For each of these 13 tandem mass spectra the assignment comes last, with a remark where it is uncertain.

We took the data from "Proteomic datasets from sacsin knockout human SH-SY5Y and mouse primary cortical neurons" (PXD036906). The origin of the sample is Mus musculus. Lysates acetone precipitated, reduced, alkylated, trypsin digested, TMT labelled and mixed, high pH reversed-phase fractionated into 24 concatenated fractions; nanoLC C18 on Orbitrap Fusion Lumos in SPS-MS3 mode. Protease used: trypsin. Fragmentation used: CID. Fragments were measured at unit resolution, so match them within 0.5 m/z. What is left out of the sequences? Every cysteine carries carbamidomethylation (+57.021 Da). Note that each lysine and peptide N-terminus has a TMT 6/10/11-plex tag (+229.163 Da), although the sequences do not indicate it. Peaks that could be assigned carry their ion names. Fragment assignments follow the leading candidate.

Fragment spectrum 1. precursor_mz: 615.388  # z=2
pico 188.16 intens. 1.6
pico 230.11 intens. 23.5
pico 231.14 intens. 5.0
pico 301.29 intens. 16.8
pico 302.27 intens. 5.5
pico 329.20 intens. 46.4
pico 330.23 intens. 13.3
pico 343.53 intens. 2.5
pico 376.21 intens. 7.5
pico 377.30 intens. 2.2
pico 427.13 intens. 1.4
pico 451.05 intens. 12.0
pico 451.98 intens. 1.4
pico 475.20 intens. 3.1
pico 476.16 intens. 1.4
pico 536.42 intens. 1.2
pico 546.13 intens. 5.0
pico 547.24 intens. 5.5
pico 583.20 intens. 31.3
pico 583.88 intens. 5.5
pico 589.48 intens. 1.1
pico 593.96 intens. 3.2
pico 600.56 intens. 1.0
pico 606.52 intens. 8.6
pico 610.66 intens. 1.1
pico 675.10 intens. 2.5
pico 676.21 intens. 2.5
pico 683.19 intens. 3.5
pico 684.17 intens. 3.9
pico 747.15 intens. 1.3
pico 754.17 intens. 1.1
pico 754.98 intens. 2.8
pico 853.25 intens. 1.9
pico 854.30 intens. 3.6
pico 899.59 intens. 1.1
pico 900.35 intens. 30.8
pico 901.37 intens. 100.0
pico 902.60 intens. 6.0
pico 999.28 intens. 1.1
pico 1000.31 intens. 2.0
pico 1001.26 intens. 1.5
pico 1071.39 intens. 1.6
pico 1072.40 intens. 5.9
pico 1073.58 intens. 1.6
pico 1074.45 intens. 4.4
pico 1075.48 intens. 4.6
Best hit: unidentified
Neutral mass: 1228.761 Da

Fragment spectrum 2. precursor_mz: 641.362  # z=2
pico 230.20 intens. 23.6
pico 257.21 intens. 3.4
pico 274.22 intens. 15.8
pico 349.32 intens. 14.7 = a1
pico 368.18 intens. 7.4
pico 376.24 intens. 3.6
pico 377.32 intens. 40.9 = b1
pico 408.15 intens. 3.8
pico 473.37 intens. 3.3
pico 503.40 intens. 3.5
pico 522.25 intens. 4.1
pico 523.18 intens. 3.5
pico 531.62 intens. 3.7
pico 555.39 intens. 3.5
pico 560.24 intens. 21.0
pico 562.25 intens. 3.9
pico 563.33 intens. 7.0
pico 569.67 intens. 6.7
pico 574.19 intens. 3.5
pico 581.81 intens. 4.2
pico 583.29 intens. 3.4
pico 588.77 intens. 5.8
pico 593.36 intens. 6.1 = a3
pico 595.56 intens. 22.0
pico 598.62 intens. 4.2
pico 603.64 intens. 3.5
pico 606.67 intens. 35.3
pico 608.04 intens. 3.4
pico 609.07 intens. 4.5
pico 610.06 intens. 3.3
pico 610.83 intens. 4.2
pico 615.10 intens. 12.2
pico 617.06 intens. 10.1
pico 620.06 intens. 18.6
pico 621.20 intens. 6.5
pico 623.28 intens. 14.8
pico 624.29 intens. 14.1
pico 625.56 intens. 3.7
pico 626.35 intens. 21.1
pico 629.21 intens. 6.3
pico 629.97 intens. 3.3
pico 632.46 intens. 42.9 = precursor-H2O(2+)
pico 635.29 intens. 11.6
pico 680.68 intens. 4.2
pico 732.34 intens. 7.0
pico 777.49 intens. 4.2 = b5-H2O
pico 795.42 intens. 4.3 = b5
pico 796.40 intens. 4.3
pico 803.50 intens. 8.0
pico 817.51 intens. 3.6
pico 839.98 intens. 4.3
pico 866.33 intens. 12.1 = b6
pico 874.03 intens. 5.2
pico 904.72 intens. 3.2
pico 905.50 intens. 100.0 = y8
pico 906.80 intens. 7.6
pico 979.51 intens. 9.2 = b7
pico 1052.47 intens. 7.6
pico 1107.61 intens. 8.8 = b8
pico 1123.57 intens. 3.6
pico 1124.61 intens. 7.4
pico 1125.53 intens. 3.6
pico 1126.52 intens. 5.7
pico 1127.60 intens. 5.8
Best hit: FPFSSALQR, probability 0.80
Neutral mass: 1280.709 Da

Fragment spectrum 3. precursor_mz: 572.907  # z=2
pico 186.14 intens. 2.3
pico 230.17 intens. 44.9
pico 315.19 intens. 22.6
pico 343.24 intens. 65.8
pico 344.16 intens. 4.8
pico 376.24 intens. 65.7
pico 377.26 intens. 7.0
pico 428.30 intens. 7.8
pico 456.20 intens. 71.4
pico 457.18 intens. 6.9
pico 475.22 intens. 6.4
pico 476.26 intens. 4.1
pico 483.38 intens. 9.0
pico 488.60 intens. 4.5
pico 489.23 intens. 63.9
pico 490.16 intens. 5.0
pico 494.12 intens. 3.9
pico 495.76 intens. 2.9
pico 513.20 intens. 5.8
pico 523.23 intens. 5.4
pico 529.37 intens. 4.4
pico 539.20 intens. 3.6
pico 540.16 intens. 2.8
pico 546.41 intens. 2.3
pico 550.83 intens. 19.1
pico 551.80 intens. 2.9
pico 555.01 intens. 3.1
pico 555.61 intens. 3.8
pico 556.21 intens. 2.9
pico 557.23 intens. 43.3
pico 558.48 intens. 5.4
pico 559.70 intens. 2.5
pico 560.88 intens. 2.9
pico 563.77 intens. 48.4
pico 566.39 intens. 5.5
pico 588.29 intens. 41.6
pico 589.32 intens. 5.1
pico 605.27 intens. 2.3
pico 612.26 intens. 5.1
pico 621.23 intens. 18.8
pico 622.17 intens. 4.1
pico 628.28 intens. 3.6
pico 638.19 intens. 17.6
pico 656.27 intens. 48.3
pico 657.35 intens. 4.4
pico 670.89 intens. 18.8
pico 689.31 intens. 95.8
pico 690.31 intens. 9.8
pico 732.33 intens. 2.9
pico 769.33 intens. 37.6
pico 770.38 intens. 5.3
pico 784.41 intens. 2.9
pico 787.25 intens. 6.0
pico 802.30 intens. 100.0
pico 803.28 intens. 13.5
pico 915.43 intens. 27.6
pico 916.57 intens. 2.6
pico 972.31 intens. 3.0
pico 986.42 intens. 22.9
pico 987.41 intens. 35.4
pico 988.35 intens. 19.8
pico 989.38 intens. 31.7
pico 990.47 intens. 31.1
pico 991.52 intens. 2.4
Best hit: none found
Neutral mass: 1143.799 Da

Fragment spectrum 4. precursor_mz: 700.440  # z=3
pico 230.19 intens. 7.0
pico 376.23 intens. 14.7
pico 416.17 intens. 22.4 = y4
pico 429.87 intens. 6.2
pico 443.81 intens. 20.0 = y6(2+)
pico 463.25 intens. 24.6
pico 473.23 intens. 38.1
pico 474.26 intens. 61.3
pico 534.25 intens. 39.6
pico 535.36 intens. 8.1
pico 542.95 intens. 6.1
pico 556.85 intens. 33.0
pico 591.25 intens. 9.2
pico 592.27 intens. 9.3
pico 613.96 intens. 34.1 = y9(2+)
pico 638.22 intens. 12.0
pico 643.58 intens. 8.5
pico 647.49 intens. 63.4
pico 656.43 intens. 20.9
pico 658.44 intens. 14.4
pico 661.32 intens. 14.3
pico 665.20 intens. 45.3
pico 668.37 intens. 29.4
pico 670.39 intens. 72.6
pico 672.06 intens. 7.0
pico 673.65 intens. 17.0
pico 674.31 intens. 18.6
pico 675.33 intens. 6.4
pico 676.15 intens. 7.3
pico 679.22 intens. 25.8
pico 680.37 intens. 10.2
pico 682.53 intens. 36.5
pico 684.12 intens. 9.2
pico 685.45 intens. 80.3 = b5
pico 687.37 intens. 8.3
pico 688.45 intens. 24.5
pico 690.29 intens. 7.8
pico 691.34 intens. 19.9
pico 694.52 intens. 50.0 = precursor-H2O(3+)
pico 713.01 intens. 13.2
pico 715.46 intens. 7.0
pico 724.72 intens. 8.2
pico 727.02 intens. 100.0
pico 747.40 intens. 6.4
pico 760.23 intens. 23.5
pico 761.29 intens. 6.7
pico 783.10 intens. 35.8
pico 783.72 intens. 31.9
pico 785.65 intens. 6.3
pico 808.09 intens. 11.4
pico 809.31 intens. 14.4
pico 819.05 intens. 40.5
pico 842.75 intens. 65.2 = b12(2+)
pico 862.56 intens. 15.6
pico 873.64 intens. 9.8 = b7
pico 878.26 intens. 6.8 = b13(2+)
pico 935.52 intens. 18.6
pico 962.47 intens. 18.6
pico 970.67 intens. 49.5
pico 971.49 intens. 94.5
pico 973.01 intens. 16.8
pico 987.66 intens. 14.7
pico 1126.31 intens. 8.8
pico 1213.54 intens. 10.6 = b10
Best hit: SLLAATSRPSKLALGR, probability 0.40
Neutral mass: 2098.298 Da

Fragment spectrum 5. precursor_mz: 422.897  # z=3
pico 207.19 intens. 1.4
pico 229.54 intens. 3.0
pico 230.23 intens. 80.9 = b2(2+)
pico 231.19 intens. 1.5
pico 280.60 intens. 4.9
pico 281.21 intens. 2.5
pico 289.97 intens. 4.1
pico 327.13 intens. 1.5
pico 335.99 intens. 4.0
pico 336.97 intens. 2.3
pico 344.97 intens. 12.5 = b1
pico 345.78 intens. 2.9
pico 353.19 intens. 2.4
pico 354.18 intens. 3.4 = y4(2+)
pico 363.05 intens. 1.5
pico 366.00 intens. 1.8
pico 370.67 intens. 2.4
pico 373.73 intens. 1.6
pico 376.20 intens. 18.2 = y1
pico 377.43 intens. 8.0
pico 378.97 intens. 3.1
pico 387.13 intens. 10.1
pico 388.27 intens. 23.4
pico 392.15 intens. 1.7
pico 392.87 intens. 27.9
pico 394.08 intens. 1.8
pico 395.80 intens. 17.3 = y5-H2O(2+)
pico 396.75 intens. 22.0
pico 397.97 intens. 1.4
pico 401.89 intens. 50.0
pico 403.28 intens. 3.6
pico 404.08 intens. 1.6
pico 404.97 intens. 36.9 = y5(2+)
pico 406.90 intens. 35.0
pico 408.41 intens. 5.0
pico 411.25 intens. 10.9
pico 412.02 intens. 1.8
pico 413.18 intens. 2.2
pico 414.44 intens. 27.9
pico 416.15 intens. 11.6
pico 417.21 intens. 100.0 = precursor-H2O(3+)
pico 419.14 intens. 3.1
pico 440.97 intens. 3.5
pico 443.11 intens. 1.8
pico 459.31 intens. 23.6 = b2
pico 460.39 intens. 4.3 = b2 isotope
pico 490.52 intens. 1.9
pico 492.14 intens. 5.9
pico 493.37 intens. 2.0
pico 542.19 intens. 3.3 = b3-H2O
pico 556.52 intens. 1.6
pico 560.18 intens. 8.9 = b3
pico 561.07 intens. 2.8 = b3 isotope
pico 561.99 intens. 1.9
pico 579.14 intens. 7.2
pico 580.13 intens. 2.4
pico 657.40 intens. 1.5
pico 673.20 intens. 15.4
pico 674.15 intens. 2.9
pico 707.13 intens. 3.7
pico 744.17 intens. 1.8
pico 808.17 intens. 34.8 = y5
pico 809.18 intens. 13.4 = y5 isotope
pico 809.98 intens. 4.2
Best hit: DNTPSM[+15.9949]K, probability 0.65
Neutral mass: 1265.669 Da

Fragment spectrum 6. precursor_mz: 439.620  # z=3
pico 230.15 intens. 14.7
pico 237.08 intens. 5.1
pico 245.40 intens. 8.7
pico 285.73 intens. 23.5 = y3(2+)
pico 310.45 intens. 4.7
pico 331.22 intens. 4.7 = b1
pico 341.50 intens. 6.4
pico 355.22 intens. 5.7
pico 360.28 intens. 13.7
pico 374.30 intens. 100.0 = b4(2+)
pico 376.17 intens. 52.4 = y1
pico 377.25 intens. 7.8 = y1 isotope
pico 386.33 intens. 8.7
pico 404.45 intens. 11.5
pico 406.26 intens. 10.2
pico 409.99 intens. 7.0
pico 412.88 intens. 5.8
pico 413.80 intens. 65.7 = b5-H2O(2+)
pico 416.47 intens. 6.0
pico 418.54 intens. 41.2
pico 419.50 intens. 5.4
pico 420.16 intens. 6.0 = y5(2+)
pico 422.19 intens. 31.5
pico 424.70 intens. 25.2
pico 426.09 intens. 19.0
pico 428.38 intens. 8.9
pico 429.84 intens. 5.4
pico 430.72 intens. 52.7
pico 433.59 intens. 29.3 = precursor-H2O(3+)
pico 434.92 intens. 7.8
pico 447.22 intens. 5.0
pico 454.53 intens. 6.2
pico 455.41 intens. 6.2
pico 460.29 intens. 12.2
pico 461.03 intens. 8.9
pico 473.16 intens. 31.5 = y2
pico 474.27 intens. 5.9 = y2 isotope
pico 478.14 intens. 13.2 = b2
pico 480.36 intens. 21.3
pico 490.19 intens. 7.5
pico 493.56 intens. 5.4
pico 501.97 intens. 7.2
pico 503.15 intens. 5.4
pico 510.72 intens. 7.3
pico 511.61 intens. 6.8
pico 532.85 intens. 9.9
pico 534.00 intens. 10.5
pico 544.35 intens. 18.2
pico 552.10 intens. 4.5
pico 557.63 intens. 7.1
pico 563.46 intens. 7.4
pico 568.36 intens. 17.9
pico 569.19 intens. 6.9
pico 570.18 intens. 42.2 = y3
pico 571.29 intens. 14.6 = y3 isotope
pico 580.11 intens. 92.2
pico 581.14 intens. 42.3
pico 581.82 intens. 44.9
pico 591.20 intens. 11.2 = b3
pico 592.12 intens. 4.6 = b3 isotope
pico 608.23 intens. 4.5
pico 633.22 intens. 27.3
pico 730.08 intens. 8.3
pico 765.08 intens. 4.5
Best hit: TFLRPPK, probability 0.80
Neutral mass: 1315.838 Da

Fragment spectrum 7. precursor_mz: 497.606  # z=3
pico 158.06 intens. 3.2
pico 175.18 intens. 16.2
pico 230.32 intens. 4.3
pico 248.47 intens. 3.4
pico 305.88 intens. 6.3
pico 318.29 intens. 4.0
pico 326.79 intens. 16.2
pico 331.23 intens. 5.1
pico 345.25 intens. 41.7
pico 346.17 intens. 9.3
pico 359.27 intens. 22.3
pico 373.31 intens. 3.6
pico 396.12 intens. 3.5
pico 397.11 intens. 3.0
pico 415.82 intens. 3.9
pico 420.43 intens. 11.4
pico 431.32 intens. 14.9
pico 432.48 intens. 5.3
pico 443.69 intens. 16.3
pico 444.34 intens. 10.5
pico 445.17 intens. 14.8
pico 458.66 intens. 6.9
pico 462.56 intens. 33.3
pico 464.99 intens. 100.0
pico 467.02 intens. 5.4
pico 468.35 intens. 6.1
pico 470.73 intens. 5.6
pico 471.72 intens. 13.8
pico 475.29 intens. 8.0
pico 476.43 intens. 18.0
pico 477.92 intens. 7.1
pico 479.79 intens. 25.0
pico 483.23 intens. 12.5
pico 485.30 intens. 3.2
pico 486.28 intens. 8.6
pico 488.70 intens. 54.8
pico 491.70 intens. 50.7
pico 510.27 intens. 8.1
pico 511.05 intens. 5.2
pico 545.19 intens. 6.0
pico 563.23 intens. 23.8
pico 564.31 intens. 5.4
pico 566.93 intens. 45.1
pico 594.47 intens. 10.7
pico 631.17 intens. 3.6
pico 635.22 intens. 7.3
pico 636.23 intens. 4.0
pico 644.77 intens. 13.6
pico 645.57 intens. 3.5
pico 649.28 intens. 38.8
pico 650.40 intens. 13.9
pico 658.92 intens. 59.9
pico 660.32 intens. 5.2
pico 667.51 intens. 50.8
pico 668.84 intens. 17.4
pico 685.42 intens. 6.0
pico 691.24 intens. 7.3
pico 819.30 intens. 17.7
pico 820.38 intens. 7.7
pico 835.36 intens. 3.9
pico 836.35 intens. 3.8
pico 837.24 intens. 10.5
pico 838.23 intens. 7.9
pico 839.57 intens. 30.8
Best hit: no reliable match
Neutral mass: 1489.796 Da

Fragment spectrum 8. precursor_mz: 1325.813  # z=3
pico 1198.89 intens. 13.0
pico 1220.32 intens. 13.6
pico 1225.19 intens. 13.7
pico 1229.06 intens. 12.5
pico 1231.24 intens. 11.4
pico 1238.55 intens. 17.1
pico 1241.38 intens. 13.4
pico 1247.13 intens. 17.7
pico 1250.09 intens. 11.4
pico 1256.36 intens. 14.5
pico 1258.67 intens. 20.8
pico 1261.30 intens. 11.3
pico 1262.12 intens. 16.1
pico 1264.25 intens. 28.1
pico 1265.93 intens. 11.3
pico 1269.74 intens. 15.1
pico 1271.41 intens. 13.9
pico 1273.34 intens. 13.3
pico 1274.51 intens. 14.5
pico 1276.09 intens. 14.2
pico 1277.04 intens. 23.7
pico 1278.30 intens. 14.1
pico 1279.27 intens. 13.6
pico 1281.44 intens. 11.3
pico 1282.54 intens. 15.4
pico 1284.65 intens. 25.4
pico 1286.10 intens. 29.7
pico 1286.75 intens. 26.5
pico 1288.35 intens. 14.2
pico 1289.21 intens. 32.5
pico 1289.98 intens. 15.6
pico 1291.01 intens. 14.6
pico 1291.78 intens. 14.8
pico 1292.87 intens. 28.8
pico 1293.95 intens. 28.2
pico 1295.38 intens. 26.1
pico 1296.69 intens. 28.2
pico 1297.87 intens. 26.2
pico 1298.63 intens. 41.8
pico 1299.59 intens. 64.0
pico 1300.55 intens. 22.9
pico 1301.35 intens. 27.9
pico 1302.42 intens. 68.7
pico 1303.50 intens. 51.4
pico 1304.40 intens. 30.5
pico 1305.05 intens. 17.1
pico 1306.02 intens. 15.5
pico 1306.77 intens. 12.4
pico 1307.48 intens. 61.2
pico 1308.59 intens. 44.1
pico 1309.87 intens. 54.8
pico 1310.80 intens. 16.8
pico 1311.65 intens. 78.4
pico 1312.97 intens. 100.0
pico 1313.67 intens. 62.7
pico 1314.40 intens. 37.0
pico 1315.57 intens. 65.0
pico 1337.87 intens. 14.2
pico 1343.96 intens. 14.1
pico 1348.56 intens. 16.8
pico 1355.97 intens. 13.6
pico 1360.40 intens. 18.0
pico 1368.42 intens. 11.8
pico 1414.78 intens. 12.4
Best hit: no reliable match
Neutral mass: 3974.417 Da

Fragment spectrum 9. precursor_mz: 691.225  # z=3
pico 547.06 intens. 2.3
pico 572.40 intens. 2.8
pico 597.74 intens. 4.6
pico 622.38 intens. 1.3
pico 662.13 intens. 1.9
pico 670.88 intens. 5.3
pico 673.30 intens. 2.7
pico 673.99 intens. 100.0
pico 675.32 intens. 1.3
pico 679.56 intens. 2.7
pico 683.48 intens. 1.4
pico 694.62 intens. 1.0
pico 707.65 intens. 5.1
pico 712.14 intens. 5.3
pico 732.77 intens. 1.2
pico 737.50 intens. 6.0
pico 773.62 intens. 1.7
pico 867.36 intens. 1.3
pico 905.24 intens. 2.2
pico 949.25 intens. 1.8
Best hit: no confident match
Neutral mass: 2070.653 Da

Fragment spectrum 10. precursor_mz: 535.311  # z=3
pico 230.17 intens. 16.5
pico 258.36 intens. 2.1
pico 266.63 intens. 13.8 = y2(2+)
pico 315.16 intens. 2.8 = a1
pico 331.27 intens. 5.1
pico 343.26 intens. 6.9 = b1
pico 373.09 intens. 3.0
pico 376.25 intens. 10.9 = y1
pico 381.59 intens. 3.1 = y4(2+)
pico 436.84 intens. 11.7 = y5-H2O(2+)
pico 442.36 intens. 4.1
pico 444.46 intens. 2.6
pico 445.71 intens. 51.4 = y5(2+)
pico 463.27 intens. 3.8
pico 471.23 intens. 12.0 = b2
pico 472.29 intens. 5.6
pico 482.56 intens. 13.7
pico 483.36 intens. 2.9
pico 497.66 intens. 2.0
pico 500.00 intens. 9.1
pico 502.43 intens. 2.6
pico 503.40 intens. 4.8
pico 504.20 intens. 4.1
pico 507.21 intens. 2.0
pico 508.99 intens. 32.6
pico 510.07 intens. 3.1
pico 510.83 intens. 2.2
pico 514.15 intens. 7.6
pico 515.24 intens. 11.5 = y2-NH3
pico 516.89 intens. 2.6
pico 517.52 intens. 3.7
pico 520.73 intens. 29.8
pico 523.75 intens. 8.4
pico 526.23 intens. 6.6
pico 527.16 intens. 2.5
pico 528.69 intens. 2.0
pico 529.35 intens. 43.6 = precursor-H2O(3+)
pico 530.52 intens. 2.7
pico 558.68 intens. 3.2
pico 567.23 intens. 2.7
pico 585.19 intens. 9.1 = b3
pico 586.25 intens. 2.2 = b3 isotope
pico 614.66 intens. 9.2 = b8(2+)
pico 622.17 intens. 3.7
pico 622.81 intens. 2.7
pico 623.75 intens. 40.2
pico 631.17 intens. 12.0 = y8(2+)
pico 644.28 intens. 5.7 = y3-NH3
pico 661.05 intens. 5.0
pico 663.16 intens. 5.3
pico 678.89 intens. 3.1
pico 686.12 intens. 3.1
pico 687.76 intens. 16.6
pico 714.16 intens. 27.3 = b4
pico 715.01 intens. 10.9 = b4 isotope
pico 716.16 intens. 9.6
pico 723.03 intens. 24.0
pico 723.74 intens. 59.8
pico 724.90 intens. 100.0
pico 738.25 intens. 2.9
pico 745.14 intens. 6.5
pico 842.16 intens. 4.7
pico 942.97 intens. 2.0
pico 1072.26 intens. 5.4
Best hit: LQNEQTERK, probability 0.98
Modifications: only the fixed ones; Neutral mass: 1602.911 Da

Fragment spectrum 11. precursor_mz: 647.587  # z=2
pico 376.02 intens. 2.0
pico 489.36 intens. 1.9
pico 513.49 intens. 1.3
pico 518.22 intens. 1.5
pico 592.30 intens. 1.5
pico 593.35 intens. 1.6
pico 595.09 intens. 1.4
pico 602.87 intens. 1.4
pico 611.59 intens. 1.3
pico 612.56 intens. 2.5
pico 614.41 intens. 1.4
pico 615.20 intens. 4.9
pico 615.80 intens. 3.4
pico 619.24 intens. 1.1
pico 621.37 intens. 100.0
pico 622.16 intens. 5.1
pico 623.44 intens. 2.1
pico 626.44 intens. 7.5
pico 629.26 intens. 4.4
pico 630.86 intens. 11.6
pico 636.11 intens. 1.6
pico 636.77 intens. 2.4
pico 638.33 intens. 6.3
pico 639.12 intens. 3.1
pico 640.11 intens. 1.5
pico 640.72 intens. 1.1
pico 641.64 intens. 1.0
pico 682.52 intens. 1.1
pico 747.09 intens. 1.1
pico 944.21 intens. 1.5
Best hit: no reliable match
Neutral mass: 1293.159 Da

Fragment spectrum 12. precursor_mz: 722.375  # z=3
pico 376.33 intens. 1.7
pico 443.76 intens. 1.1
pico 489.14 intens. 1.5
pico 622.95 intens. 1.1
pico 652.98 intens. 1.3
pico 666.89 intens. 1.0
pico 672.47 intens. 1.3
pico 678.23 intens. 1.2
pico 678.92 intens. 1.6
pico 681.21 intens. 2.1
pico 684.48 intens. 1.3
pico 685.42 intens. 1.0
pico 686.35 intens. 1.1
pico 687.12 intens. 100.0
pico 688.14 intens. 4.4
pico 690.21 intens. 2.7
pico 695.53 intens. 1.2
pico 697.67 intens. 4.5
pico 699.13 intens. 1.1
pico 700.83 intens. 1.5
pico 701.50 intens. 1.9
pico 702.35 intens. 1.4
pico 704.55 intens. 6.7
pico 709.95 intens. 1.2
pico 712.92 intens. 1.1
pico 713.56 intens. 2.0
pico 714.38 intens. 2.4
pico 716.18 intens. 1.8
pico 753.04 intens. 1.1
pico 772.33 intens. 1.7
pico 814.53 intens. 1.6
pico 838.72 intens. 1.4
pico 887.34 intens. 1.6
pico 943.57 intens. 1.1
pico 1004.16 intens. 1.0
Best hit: unknown
Neutral mass: 2164.103 Da

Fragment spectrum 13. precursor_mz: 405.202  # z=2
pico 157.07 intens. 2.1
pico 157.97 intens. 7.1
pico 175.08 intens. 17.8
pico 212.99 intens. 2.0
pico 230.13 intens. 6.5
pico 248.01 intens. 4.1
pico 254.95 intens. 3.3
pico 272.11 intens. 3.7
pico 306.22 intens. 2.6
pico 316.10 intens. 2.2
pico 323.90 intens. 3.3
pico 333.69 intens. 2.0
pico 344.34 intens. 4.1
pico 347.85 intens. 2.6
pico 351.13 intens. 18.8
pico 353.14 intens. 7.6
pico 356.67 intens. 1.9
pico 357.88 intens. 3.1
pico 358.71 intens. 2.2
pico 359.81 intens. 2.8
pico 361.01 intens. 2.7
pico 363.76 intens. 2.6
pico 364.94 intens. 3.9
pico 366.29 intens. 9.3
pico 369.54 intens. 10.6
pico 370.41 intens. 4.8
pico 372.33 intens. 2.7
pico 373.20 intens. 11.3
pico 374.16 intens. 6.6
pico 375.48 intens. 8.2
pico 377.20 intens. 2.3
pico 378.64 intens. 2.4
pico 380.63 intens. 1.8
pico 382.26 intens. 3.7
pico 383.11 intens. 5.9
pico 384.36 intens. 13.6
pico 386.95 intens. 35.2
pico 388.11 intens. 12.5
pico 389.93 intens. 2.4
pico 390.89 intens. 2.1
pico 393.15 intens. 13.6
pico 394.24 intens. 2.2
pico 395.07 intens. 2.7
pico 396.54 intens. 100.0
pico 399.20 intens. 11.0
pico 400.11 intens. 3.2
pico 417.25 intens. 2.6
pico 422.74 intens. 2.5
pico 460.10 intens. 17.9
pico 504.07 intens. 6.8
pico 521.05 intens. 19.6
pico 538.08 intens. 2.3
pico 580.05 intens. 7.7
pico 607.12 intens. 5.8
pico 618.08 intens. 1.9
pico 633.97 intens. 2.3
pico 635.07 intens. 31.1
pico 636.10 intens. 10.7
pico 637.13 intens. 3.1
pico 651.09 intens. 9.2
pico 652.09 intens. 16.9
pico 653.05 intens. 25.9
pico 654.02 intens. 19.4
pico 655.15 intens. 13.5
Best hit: none found
Neutral mass: 808.389 Da